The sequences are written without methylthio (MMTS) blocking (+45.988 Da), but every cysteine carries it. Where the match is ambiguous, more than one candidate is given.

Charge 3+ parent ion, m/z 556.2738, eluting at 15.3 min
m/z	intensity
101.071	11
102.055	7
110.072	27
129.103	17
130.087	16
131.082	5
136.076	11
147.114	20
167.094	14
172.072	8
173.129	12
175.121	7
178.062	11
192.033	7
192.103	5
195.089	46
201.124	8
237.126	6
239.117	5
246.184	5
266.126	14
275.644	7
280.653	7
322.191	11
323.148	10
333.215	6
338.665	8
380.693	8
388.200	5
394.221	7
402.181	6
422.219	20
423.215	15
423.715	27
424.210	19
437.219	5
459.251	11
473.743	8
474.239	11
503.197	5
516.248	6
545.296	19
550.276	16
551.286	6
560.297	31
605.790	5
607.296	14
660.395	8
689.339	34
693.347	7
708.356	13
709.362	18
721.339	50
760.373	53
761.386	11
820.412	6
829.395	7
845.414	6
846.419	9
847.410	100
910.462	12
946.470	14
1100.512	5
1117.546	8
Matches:
- GHAGVQGNVSAETHFR (very strong)
Mods: none | Monoisotopic mass: 1665.7972 Da | Share of listed intensity explained: 65% | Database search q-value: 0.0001 | Precursor neutral mass: 1665.800 Da
Fragment ions:
imm Q 101.071
imm E 102.055
imm H 110.072
a2 167.094
internal GN 172.072
y1 175.121
b2 195.089
internal TH 239.117
b3 266.126
b6^2 275.644
y4^2 280.653
y2 322.191
b4 323.148
y6^2 380.693
a5 394.221
b5 422.219
y7^2 424.210
y3 459.251
y8^2 473.743
b6 550.276
y4 560.297
b7 607.296
y5 689.339
a8 693.347
b8 721.339
y6 760.373
b9 820.412
y7-18 829.395
y7 847.410
y8 946.470
y10-17 1100.512
y10 1117.546

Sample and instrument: Species of origin: Saccharomyces cerevisiae. Recorded for this sample: material: mitochondria; method: Orbitrap Exploris 480, DDA positive mode. Peptides were generated by digestion with trypsin.